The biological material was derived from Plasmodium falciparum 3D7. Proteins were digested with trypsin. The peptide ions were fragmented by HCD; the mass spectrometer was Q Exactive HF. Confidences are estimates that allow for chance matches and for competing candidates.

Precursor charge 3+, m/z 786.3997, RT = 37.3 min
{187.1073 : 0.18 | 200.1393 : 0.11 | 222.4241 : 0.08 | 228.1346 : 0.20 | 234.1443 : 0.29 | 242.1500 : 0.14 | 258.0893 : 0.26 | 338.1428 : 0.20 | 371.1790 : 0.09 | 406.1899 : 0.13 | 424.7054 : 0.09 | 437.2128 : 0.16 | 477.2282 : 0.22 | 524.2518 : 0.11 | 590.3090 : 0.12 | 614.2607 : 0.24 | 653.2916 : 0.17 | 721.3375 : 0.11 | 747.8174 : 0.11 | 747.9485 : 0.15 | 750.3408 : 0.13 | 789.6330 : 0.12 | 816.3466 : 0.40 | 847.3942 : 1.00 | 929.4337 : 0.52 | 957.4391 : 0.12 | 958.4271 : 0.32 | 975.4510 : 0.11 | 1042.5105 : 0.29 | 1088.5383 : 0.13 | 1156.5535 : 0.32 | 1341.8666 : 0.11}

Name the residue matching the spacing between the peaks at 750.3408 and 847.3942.
Measured gap 97.0534 versus residue mass 97.0528: a match to proline (P).

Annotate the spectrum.
234.1443 is y2, 406.1899 is y4, 477.2282 is y5, 590.3090 is y6, 750.3408 is y7, 847.3942 is y8, 975.4510 is y9, 1088.5383 is y10, 338.1428 is b3, 437.2128 is b4, 524.2518 is b5, 653.2916 is b6, 816.3466 is b7, 929.4337 is b8, 1042.5105 is b9, 1156.5535 is b10, 957.4391 is y9-H2O, 958.4271 is y9-NH3, 187.1073 is int VS, 200.1393 is int LN-CO, 228.1346 is int LN, 242.1500 is int LQ, 258.0893 is int PC[Carbamidomethyl], 614.2607 is int PC[Carbamidomethyl]IAGD

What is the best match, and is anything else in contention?
EAHVSEYLLNILQPC[Carbamidomethyl]IAGDSK
How sure: 0.99
Other candidates: none in contention

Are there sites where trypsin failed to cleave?
None were missed.

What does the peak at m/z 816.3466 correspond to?
m/z 816.3466 represents b7, namely the first 7 residues (EAHVSEY), charge 1+.

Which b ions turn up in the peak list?
b3, b4, b5, b6, b7, b8, b9 and b10.